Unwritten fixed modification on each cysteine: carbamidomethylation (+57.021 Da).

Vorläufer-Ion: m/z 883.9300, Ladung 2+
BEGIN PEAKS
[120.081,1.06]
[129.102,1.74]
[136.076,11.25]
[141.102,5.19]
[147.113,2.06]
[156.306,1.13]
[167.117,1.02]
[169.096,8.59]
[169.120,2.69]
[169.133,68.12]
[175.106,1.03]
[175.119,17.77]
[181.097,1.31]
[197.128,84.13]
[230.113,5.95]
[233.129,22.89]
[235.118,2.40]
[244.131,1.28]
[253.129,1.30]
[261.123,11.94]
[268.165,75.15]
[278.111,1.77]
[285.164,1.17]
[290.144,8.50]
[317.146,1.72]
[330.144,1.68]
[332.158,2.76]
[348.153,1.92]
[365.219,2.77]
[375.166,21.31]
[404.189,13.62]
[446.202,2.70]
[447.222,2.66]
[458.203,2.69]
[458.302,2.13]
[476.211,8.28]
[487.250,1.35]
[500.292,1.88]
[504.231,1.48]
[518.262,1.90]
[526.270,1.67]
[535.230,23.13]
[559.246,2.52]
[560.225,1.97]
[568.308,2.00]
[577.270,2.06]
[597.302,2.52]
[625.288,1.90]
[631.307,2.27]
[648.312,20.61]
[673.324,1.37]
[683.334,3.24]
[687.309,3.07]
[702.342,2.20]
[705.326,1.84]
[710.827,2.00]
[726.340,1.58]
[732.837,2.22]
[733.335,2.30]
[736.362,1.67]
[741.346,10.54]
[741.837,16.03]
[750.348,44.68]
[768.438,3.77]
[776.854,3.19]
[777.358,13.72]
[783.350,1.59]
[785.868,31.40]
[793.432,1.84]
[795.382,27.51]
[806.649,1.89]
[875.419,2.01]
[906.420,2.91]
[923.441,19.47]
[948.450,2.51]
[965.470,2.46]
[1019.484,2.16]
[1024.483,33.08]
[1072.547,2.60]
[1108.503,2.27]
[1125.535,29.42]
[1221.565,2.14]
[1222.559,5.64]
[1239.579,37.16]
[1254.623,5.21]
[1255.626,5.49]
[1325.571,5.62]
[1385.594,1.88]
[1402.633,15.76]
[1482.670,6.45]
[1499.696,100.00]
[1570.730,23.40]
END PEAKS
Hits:
#1 PVAPYNTTQFLMNDR (99%)
Formula: C78H119N21O24S; Explained intensity: 87%; Organism: Homo sapiens; Measured neutral mass: 1765.845 Da; Order taken from the database: P1-V2
Peak labels: 120.081 = F immonium, 136.076 = Y immonium, 141.102 = internal-AP-CO, 169.096 = internal-AP, 169.133 = a2, 175.119 = y1, 197.128 = b2, 230.113 = internal-TQ, 233.129 = internal-PY-CO, 261.123 = internal-PY, 268.165 = b3, 278.111 = internal-YN, 290.144 = y2, 317.146 = internal-NTT, 332.158 = internal-APY, 365.219 = b4, 375.166 = internal-PYN, 404.189 = y3, 446.202 = internal-APYN, 476.211 = internal-PYNT, 504.231 = y8-NH3++, 535.230 = y4, 648.312 = y5, 726.340 = b7-NH3, 741.346 = y12-H2O++, 741.837 = y12-NH3++, 750.348 = y12++, 785.868 = y13++, 795.382 = y6, 875.419 = precursor-NH3++, 906.420 = y7-NH3, 923.441 = y7, 1024.483 = y8, 1108.503 = y9-NH3, 1125.535 = y9, 1221.565 = y10-H2O, 1222.559 = y10-NH3, 1239.579 = y10, 1402.633 = y11, 1482.670 = y12-NH3, 1499.696 = y12, 1570.730 = y13

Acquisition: The origin of the sample is Homo sapiens. MS/MS fragmentation: HCD.